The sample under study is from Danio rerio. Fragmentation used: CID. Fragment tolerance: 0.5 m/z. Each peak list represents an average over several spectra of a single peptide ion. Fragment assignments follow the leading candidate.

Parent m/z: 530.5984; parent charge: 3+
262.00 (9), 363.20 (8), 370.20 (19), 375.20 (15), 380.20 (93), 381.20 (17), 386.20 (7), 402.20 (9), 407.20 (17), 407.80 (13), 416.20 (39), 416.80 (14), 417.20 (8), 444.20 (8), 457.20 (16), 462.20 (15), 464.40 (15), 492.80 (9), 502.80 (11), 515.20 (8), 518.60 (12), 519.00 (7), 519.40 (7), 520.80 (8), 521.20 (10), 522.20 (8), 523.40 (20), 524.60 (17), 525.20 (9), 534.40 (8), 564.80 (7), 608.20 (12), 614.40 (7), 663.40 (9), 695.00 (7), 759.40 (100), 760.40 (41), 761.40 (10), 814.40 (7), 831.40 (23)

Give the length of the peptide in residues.
Residue count: 16.

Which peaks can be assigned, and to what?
{"y3": 363.20, "y7": 759.40, "y7^2": 380.20, "y9^2": 464.40, "y10^2": 492.80, "y12^2": 564.80, "y13^2": 608.20, "b3": 375.20, "b4": 462.20, "b7": 663.40, "b9": 831.40, "b13^2": 614.40, "b4-H2O": 444.20, "b9-NH3": 814.40, "y2 or b2": 262.00, "b9^2 or y8^2": 416.20, "y11^2 or a5": 521.20}

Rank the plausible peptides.
FNISSGGPAPEGITDK [confident]

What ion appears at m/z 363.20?
The annotation at m/z 363.20 is y3, which stands for the last 3 residues (TDK), charge 1+.

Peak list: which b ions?
b3, b4, b7, b9 and b13.

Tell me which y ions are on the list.
y3, y7, y9, y10, y12 and y13.